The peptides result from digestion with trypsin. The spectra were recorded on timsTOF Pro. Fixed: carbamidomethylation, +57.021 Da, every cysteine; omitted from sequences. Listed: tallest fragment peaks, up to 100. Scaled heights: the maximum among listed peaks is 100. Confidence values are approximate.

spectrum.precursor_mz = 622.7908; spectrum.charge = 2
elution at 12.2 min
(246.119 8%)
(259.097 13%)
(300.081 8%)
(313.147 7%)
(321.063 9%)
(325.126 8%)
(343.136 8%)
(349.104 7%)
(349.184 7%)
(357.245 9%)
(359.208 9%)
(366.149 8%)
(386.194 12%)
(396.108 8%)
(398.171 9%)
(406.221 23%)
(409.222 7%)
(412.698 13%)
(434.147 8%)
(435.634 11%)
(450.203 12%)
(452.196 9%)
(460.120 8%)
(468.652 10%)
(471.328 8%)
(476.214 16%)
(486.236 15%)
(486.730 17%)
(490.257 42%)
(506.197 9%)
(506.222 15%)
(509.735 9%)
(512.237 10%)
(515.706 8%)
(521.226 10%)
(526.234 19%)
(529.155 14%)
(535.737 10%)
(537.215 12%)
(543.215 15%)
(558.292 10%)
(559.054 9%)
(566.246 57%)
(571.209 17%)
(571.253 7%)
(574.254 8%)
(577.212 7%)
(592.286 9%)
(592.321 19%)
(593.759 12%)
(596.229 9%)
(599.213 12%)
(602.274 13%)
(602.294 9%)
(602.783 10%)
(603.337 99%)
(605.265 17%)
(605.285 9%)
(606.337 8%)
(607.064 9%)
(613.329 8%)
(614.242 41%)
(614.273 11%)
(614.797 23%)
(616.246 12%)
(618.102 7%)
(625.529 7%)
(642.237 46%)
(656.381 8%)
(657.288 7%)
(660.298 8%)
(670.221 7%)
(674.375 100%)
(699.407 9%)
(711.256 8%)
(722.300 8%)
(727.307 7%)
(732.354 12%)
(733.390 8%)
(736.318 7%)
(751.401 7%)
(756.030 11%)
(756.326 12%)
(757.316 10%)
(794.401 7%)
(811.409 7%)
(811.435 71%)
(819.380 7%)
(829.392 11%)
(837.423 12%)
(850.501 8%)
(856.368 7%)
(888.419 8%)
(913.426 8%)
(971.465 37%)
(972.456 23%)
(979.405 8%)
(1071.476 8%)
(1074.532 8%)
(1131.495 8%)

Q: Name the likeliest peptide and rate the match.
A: LCCHAISLDR
Match confidence: very high

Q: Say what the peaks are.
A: y3-NH3 at 386.19; y7(2+) at 406.22; b3 at 434.15; y8(2+) at 486.24; y4 at 490.26; b9(2+) at 535.74; a4 at 543.22; y9(2+) at 566.25; b4 at 571.21; y5 at 603.34; precursor-NH3(2+) at 614.27; b5 at 642.24; y6 at 674.38; y7-NH3 at 794.40; y7 at 811.44; y8 at 971.47; y9 at 1131.50

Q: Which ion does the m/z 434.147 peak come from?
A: Peak m/z 434.147 -> b3: the first 3 residues (LCC), charge 1+.

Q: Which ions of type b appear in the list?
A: b3, b4, b5 and b9.

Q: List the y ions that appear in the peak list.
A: y4, y5, y6, y7, y8 and y9.

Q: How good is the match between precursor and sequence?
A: Expected m/z 622.7974; deviation -10.5 ppm.